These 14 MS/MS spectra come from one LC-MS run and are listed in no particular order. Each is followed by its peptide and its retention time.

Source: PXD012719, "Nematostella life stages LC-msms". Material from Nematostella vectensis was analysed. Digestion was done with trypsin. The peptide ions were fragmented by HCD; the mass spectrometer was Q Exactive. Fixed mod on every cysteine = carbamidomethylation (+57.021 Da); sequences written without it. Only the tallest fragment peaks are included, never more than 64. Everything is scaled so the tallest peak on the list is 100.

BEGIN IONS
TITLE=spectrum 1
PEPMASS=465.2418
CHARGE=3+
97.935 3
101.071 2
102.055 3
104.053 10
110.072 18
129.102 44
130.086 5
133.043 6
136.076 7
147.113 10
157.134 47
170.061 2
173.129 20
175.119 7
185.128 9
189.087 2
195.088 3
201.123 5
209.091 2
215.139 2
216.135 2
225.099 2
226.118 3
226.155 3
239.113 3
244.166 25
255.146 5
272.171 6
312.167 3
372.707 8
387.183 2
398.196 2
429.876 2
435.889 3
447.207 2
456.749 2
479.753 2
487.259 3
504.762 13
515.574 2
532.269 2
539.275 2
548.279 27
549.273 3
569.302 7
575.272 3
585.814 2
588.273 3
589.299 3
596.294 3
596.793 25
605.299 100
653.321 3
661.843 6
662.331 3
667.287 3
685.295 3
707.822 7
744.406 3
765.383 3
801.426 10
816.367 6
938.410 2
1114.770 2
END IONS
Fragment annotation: 175.119 = y1; 272.171 = y2; 765.383 = y6; 504.762 = y8++; 548.279 = y9++; 605.299 = y10++; 661.843 = y11++; 185.128 = b2; 255.146 = y2-NH3; 539.275 = y9-H2O++; 596.294 = y10-H2O++; 157.134 = a2; 110.072 = Imm-H; 133.043 = Imm-C(cam)
Suggested sequence: ALNSSRPHCVPR
Estimated confidence: firm
RT (min): 44.7

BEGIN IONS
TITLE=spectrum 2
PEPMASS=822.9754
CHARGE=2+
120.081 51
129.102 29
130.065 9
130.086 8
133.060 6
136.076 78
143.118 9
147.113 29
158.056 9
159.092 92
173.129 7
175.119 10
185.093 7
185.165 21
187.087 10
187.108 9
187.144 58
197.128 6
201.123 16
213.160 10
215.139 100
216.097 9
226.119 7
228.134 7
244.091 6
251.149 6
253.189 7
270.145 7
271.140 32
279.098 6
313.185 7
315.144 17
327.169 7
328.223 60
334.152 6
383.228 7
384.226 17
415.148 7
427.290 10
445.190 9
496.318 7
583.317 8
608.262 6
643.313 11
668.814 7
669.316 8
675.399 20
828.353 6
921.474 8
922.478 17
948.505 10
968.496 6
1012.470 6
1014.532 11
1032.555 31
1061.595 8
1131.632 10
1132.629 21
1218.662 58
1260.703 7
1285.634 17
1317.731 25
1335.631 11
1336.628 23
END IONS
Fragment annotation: 147.113 = y1; 675.399 = y6; 1032.555 = y9; 1131.632 = y10; 1218.662 = y11; 1317.731 = y12; 215.139 = b2; 328.223 = b3; 427.290 = b4; 129.102 = y1-H2O; 130.086 = y1-NH3; 1014.532 = y9-H2O; 197.128 = b2-H2O; 496.318 = b5-H2O; 187.144 = a2
Suggested sequence: TLLVSVDEITTNIVK
Estimated confidence: firm
RT (min): 118.5

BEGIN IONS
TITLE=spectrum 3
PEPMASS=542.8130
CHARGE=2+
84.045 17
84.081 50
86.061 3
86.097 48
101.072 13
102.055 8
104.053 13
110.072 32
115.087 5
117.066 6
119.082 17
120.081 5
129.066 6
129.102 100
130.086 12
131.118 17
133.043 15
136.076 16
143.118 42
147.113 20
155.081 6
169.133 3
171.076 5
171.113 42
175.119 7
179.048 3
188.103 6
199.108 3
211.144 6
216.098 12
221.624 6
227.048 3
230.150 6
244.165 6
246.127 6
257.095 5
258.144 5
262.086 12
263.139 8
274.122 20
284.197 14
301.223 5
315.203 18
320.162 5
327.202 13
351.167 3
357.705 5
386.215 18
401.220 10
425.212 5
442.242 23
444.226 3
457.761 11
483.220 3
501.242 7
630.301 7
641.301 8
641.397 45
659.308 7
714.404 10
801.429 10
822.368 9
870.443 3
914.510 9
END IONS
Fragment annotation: 147.113 = y1; 315.203 = y3; 641.397 = y6; 801.429 = y7; 401.220 = y7++; 914.510 = y8; 457.761 = y8++; 171.113 = b2; 284.197 = b3; 444.226 = b4; 129.102 = y1-H2O; 130.086 = y1-NH3; 143.118 = a2; 327.202 = int PTK; 84.081 = Imm-K-NH3; 86.097 = Imm-L/I; 133.043 = Imm-C(cam)
Suggested sequence: AVLCPTKPAK
Estimated confidence: good
RT (min): 46.1

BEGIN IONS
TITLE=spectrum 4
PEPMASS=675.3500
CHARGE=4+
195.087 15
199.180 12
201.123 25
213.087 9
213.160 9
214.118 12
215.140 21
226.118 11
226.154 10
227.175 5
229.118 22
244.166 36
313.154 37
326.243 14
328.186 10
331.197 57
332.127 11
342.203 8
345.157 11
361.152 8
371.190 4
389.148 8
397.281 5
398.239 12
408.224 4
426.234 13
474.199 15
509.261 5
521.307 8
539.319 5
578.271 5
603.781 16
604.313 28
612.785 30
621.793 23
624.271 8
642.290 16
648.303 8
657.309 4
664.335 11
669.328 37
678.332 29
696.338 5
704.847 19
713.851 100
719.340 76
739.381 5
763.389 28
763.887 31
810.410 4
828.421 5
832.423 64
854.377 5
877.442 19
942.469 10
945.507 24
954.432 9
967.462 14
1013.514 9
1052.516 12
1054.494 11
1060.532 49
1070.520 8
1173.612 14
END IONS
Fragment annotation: 244.166 = y2; 331.197 = y3; 604.313 = y5; 719.340 = y6; 832.423 = y7; 945.507 = y8; 1060.532 = y9; 1173.612 = y10; 195.087 = b2; 854.377 = b8; 967.462 = b9; 1054.494 = b10; 578.271 = b11++; 621.793 = b12++; 678.332 = b13++; 713.851 = b14++; 763.389 = b15++; 509.261 = b15+++; 877.442 = b17++; 226.154 = y2-H2O; 612.785 = b12-H2O++; 669.328 = b13-H2O++; 704.847 = b14-H2O++; 199.180 = int LI-CO; 201.123 = int IS; 213.087 = int DP; 213.160 = int VL; 227.175 = int LI; 229.118 = int DI; 328.186 = int VLD; 342.203 = int LDL; 361.152 = int CIS; 389.148 = int IDC; 397.281 = int LAVL; 763.887 = b15++ 13C
Suggested sequence: GHGFKDPDISTSLAVLDLIDCISPK
Estimated confidence: firm
RT (min): 130.1

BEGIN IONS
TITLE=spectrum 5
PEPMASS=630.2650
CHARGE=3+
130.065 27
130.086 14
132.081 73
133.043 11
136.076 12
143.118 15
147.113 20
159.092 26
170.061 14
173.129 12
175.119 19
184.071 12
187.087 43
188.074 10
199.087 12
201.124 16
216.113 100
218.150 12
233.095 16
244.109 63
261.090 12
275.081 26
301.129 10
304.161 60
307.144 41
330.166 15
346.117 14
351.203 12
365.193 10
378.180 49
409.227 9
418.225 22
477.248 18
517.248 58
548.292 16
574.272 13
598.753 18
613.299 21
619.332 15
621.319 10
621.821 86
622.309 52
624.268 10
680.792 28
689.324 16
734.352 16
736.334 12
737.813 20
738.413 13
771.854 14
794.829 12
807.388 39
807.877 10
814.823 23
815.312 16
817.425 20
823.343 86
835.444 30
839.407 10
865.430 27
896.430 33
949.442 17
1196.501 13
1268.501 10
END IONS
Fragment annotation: 147.113 = y1; 307.144 = y2; 378.180 = y3; 477.248 = y4; 548.292 = y5; 619.332 = y6; 734.352 = y7; 949.442 = y9; 680.792 = y13++; 737.813 = y14++; 794.829 = y15++; 823.343 = y16++; 244.109 = b2; 301.129 = b3; 130.086 = y1-NH3; 814.823 = y16-NH3++; 216.113 = a2; 624.268 = precursor-H2O+++; 275.081 = int GCG; 133.043 = Imm-C(cam); 159.092 = Imm-W
Suggested sequence: GWGNNGCGHSQDAAVACK
Estimated confidence: firm
RT (min): 48.4

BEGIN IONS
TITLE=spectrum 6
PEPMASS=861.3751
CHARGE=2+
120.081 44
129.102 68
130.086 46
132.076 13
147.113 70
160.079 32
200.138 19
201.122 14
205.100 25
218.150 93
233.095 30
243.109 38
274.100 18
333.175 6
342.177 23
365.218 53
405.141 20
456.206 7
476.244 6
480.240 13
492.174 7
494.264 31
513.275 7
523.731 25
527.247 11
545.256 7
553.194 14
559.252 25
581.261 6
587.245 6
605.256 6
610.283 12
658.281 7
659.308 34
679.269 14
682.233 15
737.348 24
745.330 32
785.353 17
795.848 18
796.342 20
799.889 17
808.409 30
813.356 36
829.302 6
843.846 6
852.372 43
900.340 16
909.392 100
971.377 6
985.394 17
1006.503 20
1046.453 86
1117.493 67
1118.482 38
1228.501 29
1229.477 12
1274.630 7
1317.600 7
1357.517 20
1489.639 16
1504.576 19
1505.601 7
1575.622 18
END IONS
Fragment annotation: 147.113 = y1; 218.150 = y2; 365.218 = y3; 494.264 = y4; 737.348 = y6; 852.372 = y7; 909.392 = y8; 1046.453 = y9; 523.731 = y9++; 1117.493 = y10; 559.252 = y10++; 1317.600 = y12; 659.308 = y12++; 1489.639 = y14; 745.330 = y14++; 795.848 = y15++; 233.095 = b2; 405.141 = b4; 492.174 = b5; 605.256 = b6; 813.356 = b8; 985.394 = b10; 1228.501 = b12; 1357.517 = b13; 679.269 = b13++; 1504.576 = b14; 1575.622 = b15; 129.102 = y1-H2O; 130.086 = y1-NH3; 200.138 = y2-H2O; 201.122 = y2-NH3; 476.244 = y4-H2O; 587.245 = b6-H2O; 658.281 = b7-H2O; 205.100 = a2; 120.081 = Imm-F
Suggested sequence: MTGDSLAHGDQDEFAK
Estimated confidence: firm
RT (min): 54.6

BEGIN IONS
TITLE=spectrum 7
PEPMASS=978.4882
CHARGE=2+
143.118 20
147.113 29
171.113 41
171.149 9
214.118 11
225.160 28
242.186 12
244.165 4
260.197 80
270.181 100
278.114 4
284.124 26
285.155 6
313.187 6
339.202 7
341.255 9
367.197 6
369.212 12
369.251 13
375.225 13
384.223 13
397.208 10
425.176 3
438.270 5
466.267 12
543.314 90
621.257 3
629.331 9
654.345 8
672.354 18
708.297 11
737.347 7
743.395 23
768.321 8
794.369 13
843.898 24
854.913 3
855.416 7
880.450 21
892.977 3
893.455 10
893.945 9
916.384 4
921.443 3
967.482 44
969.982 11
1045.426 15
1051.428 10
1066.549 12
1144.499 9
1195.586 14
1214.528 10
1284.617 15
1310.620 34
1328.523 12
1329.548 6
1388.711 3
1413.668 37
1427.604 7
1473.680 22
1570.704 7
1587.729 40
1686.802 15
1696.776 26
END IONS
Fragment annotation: 147.113 = y1; 260.197 = y2; 375.225 = y3; 543.314 = y5; 672.354 = y6; 743.395 = y7; 880.450 = y8; 967.482 = y9; 1066.549 = y10; 1195.586 = y11; 1310.620 = y12; 1473.680 = y13; 737.347 = y13++; 1587.729 = y14; 794.369 = y14++; 1686.802 = y15; 843.898 = y15++; 171.113 = b2; 270.181 = b3; 369.251 = b4; 1284.617 = b12; 1413.668 = b13; 1696.776 = b16; 654.345 = y6-H2O; 1570.704 = y14-NH3; 466.267 = b5-NH3; 629.331 = b6-NH3; 143.118 = a2; 242.186 = a3; 341.255 = a4; 969.982 = precursor-NH3++; 214.118 = int VN; 278.114 = int NY; 284.124 = int PAD; 313.187 = int VVN; 397.208 = int PADI; 425.176 = int SHAE
Suggested sequence: GLVVNYDEVSHAEPADIK
Estimated confidence: firm
RT (min): 79.0

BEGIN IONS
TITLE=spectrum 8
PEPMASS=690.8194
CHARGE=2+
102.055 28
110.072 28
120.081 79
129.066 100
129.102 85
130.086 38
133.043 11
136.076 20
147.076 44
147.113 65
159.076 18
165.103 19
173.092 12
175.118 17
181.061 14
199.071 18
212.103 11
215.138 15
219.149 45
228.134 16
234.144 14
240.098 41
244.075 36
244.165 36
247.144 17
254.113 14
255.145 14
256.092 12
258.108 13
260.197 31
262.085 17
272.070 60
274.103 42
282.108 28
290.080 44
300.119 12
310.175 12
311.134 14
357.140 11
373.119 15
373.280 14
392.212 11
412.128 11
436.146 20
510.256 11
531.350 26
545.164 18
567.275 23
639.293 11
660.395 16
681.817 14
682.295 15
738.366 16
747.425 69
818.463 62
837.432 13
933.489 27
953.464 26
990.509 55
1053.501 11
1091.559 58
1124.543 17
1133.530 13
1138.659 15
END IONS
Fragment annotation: 147.113 = y1; 260.197 = y2; 373.280 = y3; 531.350 = y5; 660.395 = y6; 747.425 = y7; 818.463 = y8; 933.489 = y9; 990.509 = y10; 1091.559 = y11; 290.080 = b2; 129.102 = y1-H2O; 130.086 = y1-NH3; 272.070 = b2-H2O; 373.119 = b3-H2O; 545.164 = b5-H2O; 102.055 = a1; 262.085 = a2; 681.817 = precursor-H2O++; 256.092 = int TGD-H2O; 274.103 = int TGD; 133.043 = Imm-C(cam)
Suggested sequence: ECTGDASESALLK
Estimated confidence: firm
RT (min): 58.1

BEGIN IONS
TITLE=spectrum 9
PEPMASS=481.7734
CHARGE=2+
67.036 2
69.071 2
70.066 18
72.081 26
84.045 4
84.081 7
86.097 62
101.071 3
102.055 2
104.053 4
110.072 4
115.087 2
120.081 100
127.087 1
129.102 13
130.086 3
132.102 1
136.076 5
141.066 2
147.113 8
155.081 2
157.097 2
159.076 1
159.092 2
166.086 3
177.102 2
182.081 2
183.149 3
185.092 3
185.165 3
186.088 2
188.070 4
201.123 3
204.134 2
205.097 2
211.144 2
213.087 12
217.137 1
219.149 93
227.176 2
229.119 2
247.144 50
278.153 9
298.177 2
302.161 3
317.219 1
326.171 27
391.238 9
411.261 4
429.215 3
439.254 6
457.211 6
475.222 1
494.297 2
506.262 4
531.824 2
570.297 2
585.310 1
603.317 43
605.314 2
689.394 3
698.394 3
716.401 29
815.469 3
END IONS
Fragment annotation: 147.113 = y1; 278.153 = y2; 391.238 = y3; 506.262 = y4; 603.317 = y5; 302.161 = y5++; 716.401 = y6; 815.469 = y7; 247.144 = b2; 129.102 = y1-H2O; 130.086 = y1-NH3; 585.310 = y5-H2O; 698.394 = y6-H2O; 219.149 = a2; 183.149 = int IP-CO; 185.092 = int PD-CO; 201.123 = int DI-CO; 211.144 = int IP; 213.087 = int PD; 229.119 = int DI; 326.171 = int IPD; 439.254 = int IPDI; 457.211 = int PDIM; 70.066 = Imm-P; 72.081 = Imm-V; 84.081 = Imm-K-NH3; 86.097 = Imm-L/I; 104.053 = Imm-M; 120.081 = Imm-F
Suggested sequence: FVIPDIMK
Estimated confidence: firm
RT (min): 102.8

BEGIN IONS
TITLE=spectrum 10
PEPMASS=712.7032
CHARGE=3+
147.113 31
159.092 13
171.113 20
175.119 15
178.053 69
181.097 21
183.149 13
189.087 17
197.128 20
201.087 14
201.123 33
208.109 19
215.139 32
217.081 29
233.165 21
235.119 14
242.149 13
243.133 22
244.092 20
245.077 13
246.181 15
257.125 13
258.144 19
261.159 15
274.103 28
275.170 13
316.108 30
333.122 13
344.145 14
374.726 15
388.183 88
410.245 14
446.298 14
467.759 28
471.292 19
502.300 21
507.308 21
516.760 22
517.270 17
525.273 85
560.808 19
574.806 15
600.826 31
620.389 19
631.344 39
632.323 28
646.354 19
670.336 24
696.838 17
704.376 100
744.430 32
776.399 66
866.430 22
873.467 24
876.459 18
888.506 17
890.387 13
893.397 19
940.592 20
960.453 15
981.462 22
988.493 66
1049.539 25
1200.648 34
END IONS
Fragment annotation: 147.113 = y1; 275.170 = y2; 502.300 = y4; 631.344 = y5; 744.430 = y6; 873.467 = y7; 988.493 = y8; 507.308 = b4; 620.389 = b5; 374.726 = b6++; 410.245 = b7++; 467.759 = b8++; 1049.539 = b9; 525.273 = b9++; 574.806 = b10++; 632.323 = b11++; 696.838 = b12++; 258.144 = y2-NH3; 516.760 = b9-NH3++; 344.145 = int VDE
Suggested sequence: KIQHLQADDVDELENLQK
Estimated confidence: firm
RT (min): 69.0

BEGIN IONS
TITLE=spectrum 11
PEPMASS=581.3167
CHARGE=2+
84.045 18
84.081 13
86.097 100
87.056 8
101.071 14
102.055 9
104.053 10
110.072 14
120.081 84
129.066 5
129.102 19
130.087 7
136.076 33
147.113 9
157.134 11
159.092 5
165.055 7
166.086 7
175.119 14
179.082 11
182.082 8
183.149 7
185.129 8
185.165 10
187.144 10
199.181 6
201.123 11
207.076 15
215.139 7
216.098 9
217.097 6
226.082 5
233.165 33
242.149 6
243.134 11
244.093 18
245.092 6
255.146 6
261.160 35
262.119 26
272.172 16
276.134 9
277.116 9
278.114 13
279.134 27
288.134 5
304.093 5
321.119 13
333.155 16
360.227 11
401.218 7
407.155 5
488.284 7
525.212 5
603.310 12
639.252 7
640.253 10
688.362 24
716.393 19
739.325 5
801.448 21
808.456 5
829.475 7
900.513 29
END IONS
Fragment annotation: 175.119 = y1; 488.284 = y4; 603.310 = y5; 716.393 = y6; 829.475 = y7; 900.513 = y8; 262.119 = b2; 333.155 = b3; 245.092 = b2-NH3; 84.045 = Imm-E-H2O; 86.097 = Imm-L/I; 87.056 = Imm-N; 102.055 = Imm-E; 120.081 = Imm-F
Suggested sequence: FNALLDLAER
Estimated confidence: firm
RT (min): 98.8

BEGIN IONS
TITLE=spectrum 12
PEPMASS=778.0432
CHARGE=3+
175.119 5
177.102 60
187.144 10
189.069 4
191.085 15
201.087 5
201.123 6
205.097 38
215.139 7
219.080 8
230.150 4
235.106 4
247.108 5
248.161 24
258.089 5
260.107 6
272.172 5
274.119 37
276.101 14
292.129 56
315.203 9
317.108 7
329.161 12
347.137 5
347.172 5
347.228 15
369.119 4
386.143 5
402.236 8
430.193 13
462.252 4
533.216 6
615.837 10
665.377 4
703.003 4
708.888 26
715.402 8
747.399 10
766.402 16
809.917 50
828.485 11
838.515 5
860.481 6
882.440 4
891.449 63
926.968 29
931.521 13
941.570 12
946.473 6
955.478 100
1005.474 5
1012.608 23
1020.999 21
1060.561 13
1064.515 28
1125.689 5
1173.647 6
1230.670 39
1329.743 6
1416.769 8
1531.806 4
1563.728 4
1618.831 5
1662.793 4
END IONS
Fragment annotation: 248.161 = y2; 347.228 = y3; 462.252 = y4; 747.399 = y6; 860.481 = y7; 931.521 = y8; 1060.561 = y9; 1173.647 = y10; 1230.670 = y11; 615.837 = y11++; 1329.743 = y12; 665.377 = y12++; 1416.769 = y13; 708.888 = y13++; 1531.806 = y14; 766.402 = y14++; 1618.831 = y15; 809.917 = y15++; 891.449 = y16++; 926.968 = y17++; 955.478 = y18++; 1020.999 = y19++; 1064.515 = y20++; 205.097 = b2; 292.129 = b3; 230.150 = y2-H2O; 882.440 = y16-H2O++; 946.473 = y18-H2O++; 274.119 = b3-H2O; 533.216 = b6-H2O; 177.102 = a2; 189.069 = int MG; 191.085 = int SM-CO; 201.087 = int EA; 201.123 = int VT; 219.080 = int SM; 235.106 = int FS; 258.089 = int SMG-H2O; 260.107 = int MGA; 276.101 = int SMG; 347.137 = int SMGA
Suggested sequence: GFSMGAYSDSVGLEAIREDVTK
Estimated confidence: firm
RT (min): 106.7

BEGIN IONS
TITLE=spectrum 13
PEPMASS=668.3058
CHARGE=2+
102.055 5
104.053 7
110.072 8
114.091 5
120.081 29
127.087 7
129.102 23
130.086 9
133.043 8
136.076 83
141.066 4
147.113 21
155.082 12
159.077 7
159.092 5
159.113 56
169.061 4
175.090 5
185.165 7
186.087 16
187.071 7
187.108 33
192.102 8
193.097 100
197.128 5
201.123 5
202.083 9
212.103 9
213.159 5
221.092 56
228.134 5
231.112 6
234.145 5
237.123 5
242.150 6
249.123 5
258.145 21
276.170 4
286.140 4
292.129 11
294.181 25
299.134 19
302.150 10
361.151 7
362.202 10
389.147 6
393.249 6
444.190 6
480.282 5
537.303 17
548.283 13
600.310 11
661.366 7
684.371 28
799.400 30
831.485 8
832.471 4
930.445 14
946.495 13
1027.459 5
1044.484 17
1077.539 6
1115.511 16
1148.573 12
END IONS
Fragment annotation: 147.113 = y1; 294.181 = y2; 393.249 = y3; 480.282 = y4; 537.303 = y5; 684.371 = y6; 799.400 = y7; 930.445 = y8; 1044.484 = y9; 1115.511 = y10; 221.092 = b2; 292.129 = b3; 129.102 = y1-H2O; 130.086 = y1-NH3; 276.170 = y2-H2O; 1027.459 = y9-NH3; 389.147 = b4-NH3; 193.097 = a2; 159.113 = int SV-CO; 186.087 = int AN; 187.108 = int SV; 104.053 = Imm-M; 120.081 = Imm-F; 136.076 = Imm-Y
Suggested sequence: GYANMDFGSVFK
Estimated confidence: firm
RT (min): 101.3

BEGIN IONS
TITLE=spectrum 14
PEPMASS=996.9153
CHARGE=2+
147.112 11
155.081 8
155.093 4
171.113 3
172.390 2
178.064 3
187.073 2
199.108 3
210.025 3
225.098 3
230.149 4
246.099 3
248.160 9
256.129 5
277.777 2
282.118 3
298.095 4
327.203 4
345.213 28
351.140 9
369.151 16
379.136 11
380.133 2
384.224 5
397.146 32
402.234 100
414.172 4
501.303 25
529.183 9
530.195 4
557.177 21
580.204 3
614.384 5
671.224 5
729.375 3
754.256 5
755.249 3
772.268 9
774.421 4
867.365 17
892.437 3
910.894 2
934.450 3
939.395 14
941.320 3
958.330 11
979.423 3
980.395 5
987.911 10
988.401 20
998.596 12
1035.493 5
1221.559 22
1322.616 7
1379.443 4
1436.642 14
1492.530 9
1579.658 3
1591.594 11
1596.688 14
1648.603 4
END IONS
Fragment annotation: 147.112 = y1; 248.160 = y2; 345.213 = y3; 402.234 = y4; 501.303 = y5; 614.384 = y6; 774.421 = y7; 934.450 = y8; 1035.493 = y9; 1221.559 = y11; 1322.616 = y12; 1436.642 = y13; 1596.688 = y14; 867.365 = y15++; 910.894 = y16++; 939.395 = y17++; 397.146 = b4; 557.177 = b5; 671.224 = b6; 772.268 = b7; 958.330 = b9; 530.195 = b10++; 1379.443 = b12; 1492.530 = b13; 1591.594 = b14; 1648.603 = b15; 230.149 = y2-H2O; 327.203 = y3-H2O; 384.224 = y4-H2O; 1579.658 = y14-NH3; 379.136 = b4-H2O; 754.256 = b7-H2O; 755.249 = b7-NH3; 941.320 = b9-NH3; 369.151 = a4; 529.183 = a5; 987.911 = precursor-H2O++; 988.401 = precursor-NH3++; 155.081 = int GP; 171.113 = int PT-CO; 187.073 = int GE; 199.108 = int PT; 225.098 = int SH; 256.129 = int GPT; 282.118 = int GSH; 298.095 = int HC
Suggested sequence: DGSHCNTGETCCLVGPTK
Estimated confidence: firm
RT (min): 51.3